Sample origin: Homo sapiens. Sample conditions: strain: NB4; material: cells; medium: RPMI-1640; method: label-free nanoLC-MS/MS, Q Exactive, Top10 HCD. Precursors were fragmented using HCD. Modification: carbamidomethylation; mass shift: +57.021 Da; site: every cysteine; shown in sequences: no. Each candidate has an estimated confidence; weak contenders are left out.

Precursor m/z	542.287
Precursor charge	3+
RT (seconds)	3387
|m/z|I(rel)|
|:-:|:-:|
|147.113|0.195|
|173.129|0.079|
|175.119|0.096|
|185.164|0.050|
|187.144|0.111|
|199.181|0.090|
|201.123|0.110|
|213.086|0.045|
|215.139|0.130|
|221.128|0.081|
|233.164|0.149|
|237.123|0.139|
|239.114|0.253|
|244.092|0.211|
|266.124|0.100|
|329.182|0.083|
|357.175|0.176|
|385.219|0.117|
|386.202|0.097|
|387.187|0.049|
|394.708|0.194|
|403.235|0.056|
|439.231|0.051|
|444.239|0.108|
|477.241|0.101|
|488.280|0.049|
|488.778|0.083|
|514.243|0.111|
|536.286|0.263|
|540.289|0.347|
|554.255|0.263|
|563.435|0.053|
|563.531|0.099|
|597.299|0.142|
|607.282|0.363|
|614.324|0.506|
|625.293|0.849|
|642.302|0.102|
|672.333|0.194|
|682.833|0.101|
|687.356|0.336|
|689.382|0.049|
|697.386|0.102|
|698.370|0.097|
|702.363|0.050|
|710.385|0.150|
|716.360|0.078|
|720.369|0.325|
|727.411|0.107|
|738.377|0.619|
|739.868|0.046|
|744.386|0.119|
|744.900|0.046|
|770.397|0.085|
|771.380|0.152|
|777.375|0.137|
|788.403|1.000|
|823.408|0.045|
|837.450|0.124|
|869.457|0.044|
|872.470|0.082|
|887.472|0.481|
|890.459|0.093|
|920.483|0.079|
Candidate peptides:
  HTSLDALVTFHQQK (99%)
Elemental formula: C72H113N21O22 | Bonds covered: 9 of 13 | Species: Homo sapiens | Measured neutral mass: 1623.839 Da
Labelled peaks:
147.113  y1
173.129  internal SL-CO
201.123  internal SL
239.114  b2
266.124  internal HQ
385.219  y3-H2O
386.202  y3-NH3
387.187  internal SLDA
394.708  y6^2
439.231  b4
444.239  y7^2
514.243  internal TFHQ
536.286  p-H2O^3
540.289  y4
554.255  b5
597.299  a6
607.282  b6-H2O
625.293  b6
687.356  y5
710.385  a7
720.369  b7-H2O
738.377  b7
739.868  b13^2
770.397  y6-H2O
771.380  y6-NH3
788.403  y6
837.450  b8
869.457  y7-H2O
887.472  y7
920.483  b9-H2O